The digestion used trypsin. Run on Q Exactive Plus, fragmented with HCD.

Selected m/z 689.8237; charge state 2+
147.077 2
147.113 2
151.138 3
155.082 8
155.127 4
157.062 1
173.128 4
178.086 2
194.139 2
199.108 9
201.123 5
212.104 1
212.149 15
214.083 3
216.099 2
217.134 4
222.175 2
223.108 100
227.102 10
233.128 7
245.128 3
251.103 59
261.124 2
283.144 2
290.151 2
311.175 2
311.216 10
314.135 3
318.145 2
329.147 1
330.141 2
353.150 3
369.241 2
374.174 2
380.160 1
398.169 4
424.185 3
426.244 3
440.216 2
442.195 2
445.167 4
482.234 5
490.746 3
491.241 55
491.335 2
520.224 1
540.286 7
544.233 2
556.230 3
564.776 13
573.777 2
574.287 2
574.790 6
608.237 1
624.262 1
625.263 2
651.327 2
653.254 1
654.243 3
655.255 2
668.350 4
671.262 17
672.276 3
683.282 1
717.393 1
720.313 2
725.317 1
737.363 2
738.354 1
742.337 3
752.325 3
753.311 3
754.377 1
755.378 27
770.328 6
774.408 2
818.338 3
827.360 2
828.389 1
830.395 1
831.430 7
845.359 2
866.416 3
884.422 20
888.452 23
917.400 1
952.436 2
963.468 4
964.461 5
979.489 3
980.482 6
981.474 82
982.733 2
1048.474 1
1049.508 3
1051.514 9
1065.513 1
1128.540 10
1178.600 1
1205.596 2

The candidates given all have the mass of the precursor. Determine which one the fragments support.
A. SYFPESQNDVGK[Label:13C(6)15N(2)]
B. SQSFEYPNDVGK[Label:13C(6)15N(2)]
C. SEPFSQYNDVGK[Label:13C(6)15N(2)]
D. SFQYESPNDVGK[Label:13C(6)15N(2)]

A, i.e. SYFPESQNDVGK[Label:13C(6)15N(2)]. Matched b and y ions stand at 15 for A, 6 for B, 7 for C and 5 for D.

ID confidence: 0.99
Fragment annotation: {"155.127": "y1", "212.149": "y2", "311.216": "y3", "426.244": "y4", "540.286": "y5", "668.350": "y6", "755.378": "y7", "884.422": "y8", "981.474": "y9", "491.241": "y9^2", "1128.540": "y10", "564.776": "y10^2", "251.103": "b2", "398.169": "b3", "624.262": "b5", "194.139": "y2-H2O", "737.363": "y7-H2O", "738.354": "y7-NH3", "866.416": "y8-H2O", "963.468": "y9-H2O", "482.234": "y9-H2O^2", "380.160": "b3-H2O", "223.108": "a2", "199.108": "int(PE-CO)", "216.099": "int(SQ)", "217.134": "int(FP-CO)", "227.102": "int(PE)", "245.128": "int(FP)", "314.135": "int(PES)", "329.147": "int(NDV)", "330.141": "int(SQN)", "374.174": "int(FPE)", "442.195": "int(PESQ)", "445.167": "int(SQND)", "671.262": "int(PESQND)"}